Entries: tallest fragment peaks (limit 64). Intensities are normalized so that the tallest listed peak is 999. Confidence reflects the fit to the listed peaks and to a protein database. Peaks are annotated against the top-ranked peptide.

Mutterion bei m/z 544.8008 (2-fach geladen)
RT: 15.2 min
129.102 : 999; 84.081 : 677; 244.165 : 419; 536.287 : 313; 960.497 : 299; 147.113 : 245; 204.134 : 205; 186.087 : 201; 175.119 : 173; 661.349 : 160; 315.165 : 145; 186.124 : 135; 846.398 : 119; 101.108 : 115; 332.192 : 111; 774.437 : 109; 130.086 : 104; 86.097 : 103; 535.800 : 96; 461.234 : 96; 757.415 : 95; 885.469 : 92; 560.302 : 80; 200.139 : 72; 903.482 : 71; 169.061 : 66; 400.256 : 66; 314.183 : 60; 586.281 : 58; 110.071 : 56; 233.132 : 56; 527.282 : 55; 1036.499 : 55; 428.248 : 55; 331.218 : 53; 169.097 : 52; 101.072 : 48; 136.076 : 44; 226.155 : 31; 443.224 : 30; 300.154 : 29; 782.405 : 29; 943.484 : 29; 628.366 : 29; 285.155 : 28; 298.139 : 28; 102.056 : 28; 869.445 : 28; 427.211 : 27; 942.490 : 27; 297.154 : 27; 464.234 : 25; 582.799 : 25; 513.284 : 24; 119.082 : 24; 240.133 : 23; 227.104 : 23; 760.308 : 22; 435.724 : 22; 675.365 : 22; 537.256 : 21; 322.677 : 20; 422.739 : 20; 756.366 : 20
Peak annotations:
| m/z | ion |
|---|---|
| 147.113 | y1 |
| 204.134 | y2 |
| 332.192 | y3 |
| 461.234 | y4 |
| 560.302 | y5 |
| 661.349 | y6 |
| 774.437 | y7 |
| 903.482 | y8 |
| 960.497 | y9 |
| 186.124 | b2 |
| 315.165 | b3 |
| 428.248 | b4 |
| 628.366 | b6 |
| 757.415 | b7 |
| 885.469 | b8 |
| 942.490 | b9 |
| 129.102 | y1-H2O |
| 130.086 | y1-NH3 |
| 314.183 | y3-H2O |
| 443.224 | y4-H2O |
| 943.484 | y9-NH3 |
| 169.097 | b2-NH3 |
| 297.154 | b3-H2O |
| 298.139 | b3-NH3 |
| 101.108 | a1 |
| 400.256 | a4 |
| 535.800 | prec-H2O++ |
| 536.287 | prec-NH3++ |
| 186.087 | int QG |
| 300.154 | int GEL |
| 84.081 | immonium K-NH3 |
| 86.097 | immonium L/I |
| 101.072 | immonium Q |
| 102.056 | immonium E |
Candidate peptides:
- KGELTVEQGK 50%
- KGEITVEQGK 50%
Neutral mass: 1087.587 Da

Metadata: Protease for the digest: trypsin.